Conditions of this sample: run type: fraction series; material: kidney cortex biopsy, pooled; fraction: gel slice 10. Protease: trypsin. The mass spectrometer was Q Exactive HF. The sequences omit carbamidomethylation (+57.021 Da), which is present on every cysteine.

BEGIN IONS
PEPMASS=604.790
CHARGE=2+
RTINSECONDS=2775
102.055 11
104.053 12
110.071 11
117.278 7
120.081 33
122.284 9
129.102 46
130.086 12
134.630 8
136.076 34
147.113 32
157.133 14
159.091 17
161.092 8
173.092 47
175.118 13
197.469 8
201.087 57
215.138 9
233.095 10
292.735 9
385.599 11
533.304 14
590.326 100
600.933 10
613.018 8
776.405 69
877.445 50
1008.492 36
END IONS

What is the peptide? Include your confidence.
AEMTWGGLSTR
Est. probability: 0.99

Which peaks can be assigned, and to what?
y6 = 590.326; y7 = 776.405; b2 = 201.087; y8 = 877.445; a2 = 173.092; y9 = 1008.492; imm. W = 159.091; y5 = 533.304; y1 = 175.118; imm. M = 104.053; imm. E = 102.055; int(MT) = 233.095

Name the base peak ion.
At m/z 590.326: y6, corresponding to the last 6 residues (GGLSTR), charge 1+.

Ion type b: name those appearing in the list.
b2.

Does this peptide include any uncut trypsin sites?
Missed cleavages: none.